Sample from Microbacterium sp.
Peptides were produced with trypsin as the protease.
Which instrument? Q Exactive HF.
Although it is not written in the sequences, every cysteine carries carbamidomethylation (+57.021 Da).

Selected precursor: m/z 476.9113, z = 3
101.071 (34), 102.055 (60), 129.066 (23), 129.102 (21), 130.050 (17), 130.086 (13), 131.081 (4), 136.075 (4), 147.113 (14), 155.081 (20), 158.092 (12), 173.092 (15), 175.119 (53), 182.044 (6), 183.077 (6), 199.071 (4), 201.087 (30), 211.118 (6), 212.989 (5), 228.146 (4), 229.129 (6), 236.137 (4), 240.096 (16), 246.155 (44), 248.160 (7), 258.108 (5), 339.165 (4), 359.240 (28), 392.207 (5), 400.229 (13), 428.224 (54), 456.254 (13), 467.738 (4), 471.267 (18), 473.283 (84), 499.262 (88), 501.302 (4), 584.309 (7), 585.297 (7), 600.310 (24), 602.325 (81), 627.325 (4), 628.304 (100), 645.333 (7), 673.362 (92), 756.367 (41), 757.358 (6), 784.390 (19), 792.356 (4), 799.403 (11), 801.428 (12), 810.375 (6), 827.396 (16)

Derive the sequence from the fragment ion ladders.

Precursor m/z 476.9113, charge 3+, neutral mass 1427.712 Da.

y ladder as read from the C-terminus, with water plus a proton (19.018) as the base:
y1 175.119: +156.101 = R
y2 246.155: +71.036 = A
y3 359.240: +113.085 = L/I
y4 473.283: +114.043 = N
y5 602.325: +129.042 = E
y6 673.362: +71.037 = A
y7 801.428: +128.066 = Q
Remaining mass between the last y ion and MH+: 627.29 = residues not identified by this step

The b ions, taken from the N-terminus, build up from a proton (1.007):
b2 228.146: +227.139 = a gap that may be A + R, or L/I + N, or Q + V (this step gives no order)
b4 428.224: +200.078 = a gap that may be A + E (this step gives no order)
b5 499.262: +71.038 = A
b6 628.304: +129.042 = E
b7 756.367: +128.063 = Q
b8 827.396: +71.029 = A

Result: <gap 227.139><gap 200.078>AEQAENLAR, incomplete where a mass is shown. L = Leu or Ile.

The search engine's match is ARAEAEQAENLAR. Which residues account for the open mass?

AR weighs 227.138, for the gap of 227.139.
AE weighs 200.080, for the gap of 200.078.
Peptide mass: 1427.712 Da (calculated).

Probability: 0.99
Explained peaks: {"y1+": 175.12, "y2+": 246.16, "y3+": 359.24, "y4+": 473.28, "y5+": 602.33, "y6+": 673.36, "y7+": 801.43, "b2+": 228.15, "b4+": 428.22, "b5+": 499.26, "b6+": 628.30, "b7+": 756.37, "b8+": 827.40, "y1-NH3+": 158.09, "y2-NH3+": 229.13, "y4-NH3+": 456.25, "y5-H2O+": 584.31, "y5-NH3+": 585.30, "y7-NH3+": 784.39, "y7-H2O++": 392.21, "b2-NH3+": 211.12, "b8-NH3+": 810.38, "a4+": 400.23, "a5+": 471.27, "a6+": 600.31, "a8+": 799.40, "int. AE-CO": 173.09, "int. AE-H2O": 183.08, "int. AE": 201.09, "int. EQ-H2O": 240.10, "int. EQ": 258.11, "imm Q": 101.07, "imm E": 102.06}